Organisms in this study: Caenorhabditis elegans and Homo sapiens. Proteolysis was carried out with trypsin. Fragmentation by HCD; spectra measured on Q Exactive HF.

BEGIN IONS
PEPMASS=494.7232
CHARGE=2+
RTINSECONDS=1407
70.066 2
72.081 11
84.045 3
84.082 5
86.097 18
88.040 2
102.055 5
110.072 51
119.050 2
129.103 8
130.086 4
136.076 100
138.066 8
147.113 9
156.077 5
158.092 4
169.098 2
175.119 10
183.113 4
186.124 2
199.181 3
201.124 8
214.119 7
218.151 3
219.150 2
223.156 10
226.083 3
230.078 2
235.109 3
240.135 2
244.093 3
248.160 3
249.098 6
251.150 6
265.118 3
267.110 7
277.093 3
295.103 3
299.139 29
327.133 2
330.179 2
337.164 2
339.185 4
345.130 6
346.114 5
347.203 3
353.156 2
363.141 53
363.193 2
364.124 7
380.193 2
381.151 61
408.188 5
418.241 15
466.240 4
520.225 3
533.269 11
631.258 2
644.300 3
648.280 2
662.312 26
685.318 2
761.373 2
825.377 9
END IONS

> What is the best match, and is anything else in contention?
YYEDATAR
Match confidence: 0.99

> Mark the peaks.
imm. E-H2O (84.045), imm. D (88.040), imm. E (102.055), imm. Y (136.076), y1-NH3 (158.092), y1 (175.119), a2 (299.139), b2 (327.133), y3-NH3 (330.179), y3 (347.203), y4 (418.241), y5 (533.269), y6-H2O (644.300), y6 (662.312), y7 (825.377)